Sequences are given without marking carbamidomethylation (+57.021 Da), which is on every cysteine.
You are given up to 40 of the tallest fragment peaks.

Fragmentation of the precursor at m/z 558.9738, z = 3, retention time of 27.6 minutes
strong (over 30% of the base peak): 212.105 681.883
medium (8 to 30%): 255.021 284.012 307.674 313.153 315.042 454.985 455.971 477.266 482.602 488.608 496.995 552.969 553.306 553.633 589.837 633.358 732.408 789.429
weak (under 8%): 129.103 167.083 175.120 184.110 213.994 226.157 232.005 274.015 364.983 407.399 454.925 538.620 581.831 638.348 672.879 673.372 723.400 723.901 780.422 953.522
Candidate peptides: {"PNTPSPKPLEGRPER": "firm, 99%"}
Modified residues: none
Formula: C72H119N23O23
Calculated monoisotopic mass: 1673.8849 Da
Mass error: +8.7 ppm
Matched intensity: 67%
Backbone bonds with an ion: 8 of 14
Protein match: Chromodomain-helicase-DNA-binding protein 4 (CHD4, Q14839)
Location: 527-541
Organism: Homo sapiens
Peak labels:
y1 175.120
a2 184.110
b2 212.105
int. PK 226.157
y5^2+ 307.674
b3 313.153
y12^3+ 454.925
y8^2+ 477.266
y13^3+ 488.608
precursor-H2O^3+ 552.969
y10^2+ 589.837
y11^2+ 633.358
y12-H2O^2+ 672.879
y12-NH3^2+ 673.372
y12^2+ 681.883
y13-H2O^2+ 723.400
y13-NH3^2+ 723.901
y13^2+ 732.408
y14-H2O^2+ 780.422
y14^2+ 789.429
y8 953.522

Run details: Biological source: Homo sapiens. The data were collected using HCD fragmentation.